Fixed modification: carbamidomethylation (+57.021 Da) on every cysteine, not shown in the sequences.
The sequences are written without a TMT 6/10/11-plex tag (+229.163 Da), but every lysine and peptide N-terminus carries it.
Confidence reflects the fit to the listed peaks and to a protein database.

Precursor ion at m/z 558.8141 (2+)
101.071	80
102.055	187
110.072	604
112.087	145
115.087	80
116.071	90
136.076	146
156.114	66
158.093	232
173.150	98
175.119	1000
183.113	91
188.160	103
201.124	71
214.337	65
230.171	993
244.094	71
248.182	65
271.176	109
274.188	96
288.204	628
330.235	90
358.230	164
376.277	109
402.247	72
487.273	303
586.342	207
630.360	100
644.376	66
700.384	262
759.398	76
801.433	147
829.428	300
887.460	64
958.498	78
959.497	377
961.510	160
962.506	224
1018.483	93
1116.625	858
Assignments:
y1: 175.12
y2: 288.20
y5: 630.36
y6: 759.40
b1: 358.23
b2: 487.27
b3: 586.34
b4: 700.38
b5: 829.43
y1-NH3: 158.09
y2-NH3: 271.18
a1: 330.24
a5: 801.43
precursor: 1116.63
immonium Q: 101.07
immonium E: 102.06
immonium R-NH3: 112.09
tag ion: 230.17
Suggested sequence: QEVNELR
Estimated confidence: 98%
Alternative assignments: nothing close
Formula: C44[13C]4H82N13[15N]O16 | Precursor mass error: -0.1 ppm | Intensity explained: 67% | Bonds covered: 6 of 6 | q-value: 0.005 | Species: Homo sapiens | Observed mass: 1115.614 Da | Order not shown by the fragments: none

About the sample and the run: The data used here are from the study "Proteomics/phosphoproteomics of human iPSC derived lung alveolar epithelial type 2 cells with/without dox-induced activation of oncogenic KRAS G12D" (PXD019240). The biological source of the sample is Homo sapiens. Proteolytic enzyme: trypsin. Data acquired on Q Exactive HF-X. Fragment m/z values are singly charged equivalents where a charge could be assigned, and as recorded otherwise.